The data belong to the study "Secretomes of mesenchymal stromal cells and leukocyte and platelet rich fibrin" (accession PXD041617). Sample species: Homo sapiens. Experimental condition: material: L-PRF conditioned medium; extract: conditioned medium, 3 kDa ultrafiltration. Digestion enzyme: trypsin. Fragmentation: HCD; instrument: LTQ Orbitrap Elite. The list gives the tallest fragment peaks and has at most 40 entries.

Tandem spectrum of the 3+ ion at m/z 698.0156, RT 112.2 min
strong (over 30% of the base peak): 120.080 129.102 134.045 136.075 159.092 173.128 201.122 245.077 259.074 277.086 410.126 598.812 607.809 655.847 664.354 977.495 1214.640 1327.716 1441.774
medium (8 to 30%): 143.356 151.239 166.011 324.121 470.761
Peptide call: ISQLTRMGPTELLIEM(+15.99)ED 0.80 / other 0.20
Observed mass: 2091.025 Da
Annotation:
mz,ion
134.045,y1 +D
410.126,y3 +M(+15.99)E
201.122,b2 +IS
1214.640,b11
607.809,b11(2+)
1327.716,b12 +L
664.354,b12(2+)
245.077,y2-18
598.812,b11-18(2+)
655.847,b12-17(2+)
173.128,a2
259.074,int(EM(+15.99)-18)
277.086,int(EM(+15.99))